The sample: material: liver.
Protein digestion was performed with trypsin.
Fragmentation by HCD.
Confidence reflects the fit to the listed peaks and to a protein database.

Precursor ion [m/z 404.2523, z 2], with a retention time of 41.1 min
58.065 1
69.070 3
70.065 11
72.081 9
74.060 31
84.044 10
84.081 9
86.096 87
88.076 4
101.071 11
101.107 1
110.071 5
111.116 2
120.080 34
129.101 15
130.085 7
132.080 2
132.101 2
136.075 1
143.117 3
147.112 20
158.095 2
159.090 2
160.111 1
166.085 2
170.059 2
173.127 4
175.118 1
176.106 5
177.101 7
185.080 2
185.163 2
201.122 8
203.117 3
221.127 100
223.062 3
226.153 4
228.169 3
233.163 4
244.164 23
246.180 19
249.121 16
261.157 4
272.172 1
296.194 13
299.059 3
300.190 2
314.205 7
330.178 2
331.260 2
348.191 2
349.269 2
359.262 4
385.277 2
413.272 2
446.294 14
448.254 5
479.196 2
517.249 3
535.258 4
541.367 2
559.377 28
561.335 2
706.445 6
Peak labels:
mz,ion
72.081,V immonium
74.060,a_1
84.081,K-NH3 immonium
86.096,L/I immonium
101.107,K immonium
120.080,F immonium
129.101,y_1-H2O
130.085,y_1-NH3
147.112,y_1
173.127,internal-LS-CO
201.122,internal-LS
221.127,a_2
228.169,y_2-H2O
233.163,internal-FL-CO
246.180,y_2
249.121,b_2
261.157,internal-FL
296.194,internal-LSI-H2O
300.190,internal-SIV
314.205,internal-LSI
330.178,internal-FLS-H2O
348.191,internal-FLS
359.262,y_3
413.272,internal-LSIV
446.294,y_4
541.367,y_5-H2O
559.377,y_5
706.445,y_6
Sequence: TFLSIVK (prob. 50%); alternatively TFISIVK (prob. 50%)
Precursor neutral mass: 806.490 Da